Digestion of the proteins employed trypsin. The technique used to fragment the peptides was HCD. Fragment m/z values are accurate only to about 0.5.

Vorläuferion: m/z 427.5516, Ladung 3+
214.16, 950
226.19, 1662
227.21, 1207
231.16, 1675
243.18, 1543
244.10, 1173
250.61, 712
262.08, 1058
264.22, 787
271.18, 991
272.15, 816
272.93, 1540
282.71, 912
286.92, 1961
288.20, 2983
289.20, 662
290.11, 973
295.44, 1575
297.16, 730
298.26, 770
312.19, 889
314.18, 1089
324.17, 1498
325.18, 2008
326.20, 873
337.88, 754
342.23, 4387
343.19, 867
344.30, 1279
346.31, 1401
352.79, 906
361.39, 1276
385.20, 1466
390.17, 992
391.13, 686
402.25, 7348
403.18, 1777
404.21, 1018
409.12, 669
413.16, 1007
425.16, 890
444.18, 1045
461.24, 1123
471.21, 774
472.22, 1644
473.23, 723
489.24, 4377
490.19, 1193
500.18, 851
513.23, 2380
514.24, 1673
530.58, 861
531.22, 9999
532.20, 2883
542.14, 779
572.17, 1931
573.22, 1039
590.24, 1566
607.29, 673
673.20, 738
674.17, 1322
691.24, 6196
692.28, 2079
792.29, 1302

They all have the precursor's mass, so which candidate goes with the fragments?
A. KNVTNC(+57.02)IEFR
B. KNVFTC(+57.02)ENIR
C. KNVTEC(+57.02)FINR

KNVFTC(+57.02)ENIR, listed as B.

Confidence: near certain, 99%
Peak labels: b(2) (243.18), y(2)-NH3 (271.18), y(2) (288.20), a(3) (314.18), b(3)-H2O (324.17), b(3)-NH3 (325.18), b(3) (342.23), y(5)++ (346.31), y(3)-NH3 (385.20), y(3) (402.25), y(3) isotope (403.18), a(4) or y(7)-H2O++ (461.24), b(4)-H2O (471.21), b(4)-NH3 (472.22), b(4) (489.24), b(4) isotope (490.19), y(4)-H2O (513.23), y(4) (531.22), y(4) isotope (532.20), b(5) (590.24), y(5)-H2O (673.20), y(5) (691.24), y(5) isotope (692.28), y(6) (792.29)